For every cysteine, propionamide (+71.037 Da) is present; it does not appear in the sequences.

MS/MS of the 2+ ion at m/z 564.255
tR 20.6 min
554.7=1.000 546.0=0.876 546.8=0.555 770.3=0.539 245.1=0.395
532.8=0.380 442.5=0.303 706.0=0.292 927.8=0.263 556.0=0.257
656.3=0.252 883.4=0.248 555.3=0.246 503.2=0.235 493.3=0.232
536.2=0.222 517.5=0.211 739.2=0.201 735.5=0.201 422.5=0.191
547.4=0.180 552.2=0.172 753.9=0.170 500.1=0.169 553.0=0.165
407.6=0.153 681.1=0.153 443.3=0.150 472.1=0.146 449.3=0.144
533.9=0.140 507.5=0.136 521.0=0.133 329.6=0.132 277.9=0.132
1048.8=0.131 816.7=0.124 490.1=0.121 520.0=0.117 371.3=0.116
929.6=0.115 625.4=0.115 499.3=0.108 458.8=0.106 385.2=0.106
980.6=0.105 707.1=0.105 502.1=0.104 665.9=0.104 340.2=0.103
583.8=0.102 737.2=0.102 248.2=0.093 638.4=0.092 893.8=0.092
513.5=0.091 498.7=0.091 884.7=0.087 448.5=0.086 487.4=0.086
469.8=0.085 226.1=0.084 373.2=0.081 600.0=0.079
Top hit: DEINYACTK
Conf.: firm, 99%
PTMs: only the fixed ones; Chemical formula: C47H74N12O18S; Calculated mass: 1126.4965 Da; Organism: Eubacterium maltosivorans; Order not shown by the fragments: D1-E2, A6-C7, T8-K9
Peak annotations:
245.1,b2
248.2,y2
340.2,b3-H2O
442.5,y7^2
472.1,b4
493.3,y4
555.3,parent-H2O^2
656.3,y5
770.3,y6
883.4,y7

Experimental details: Sample from Eubacterium maltosivorans. Recorded for this sample: material: cells; time: late exponential phase. Protease: trypsin. For these measurements the instrument was LTQ Orbitrap and fragmentation was done by CID. MS2 resolution: low (0.5 m/z tolerance).